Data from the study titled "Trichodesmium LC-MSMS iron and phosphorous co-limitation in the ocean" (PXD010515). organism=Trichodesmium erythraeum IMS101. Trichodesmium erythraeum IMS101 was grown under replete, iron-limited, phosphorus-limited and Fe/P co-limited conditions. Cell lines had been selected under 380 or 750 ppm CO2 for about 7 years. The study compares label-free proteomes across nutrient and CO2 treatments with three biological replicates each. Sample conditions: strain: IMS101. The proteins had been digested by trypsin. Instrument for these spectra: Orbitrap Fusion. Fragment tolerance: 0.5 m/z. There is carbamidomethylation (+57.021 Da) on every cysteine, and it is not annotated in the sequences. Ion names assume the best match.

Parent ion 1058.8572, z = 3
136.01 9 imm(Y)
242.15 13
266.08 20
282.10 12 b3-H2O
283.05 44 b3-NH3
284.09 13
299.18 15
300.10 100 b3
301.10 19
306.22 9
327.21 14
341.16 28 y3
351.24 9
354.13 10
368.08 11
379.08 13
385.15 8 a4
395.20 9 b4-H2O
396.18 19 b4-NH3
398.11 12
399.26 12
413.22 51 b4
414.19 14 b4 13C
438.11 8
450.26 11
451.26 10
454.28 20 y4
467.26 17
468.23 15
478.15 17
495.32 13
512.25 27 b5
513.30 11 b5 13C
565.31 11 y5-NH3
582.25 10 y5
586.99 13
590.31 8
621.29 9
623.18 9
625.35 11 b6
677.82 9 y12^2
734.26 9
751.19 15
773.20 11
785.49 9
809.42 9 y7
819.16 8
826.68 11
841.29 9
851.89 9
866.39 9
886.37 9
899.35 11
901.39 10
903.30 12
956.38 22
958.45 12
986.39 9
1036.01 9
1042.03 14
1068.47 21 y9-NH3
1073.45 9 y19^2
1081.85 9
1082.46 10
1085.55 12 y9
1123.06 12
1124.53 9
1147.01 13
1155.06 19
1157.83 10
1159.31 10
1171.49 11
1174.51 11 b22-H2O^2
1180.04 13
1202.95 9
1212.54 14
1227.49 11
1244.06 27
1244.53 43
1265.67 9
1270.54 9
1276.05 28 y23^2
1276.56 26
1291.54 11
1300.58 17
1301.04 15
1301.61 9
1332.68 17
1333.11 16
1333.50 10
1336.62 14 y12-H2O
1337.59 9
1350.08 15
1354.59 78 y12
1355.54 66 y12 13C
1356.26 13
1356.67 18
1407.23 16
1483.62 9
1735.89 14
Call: NGQLVIGANYTDEM(ox)GLKPGDEFNIQLGHK (high, 99%)
Elemental formula: C138H216N38O46S; Monoisotopic mass: 3173.5452 Da; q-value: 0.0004; Protein match: SpoVT-AbrB domain-containing protein (Tery_0493, Q118X5); Organism: Trichodesmium erythraeum; Residues the ladder does not order: N1-Q3, G7-Y10, T11-K17, P18-D20, E21-F22, N23-I24, G27-K29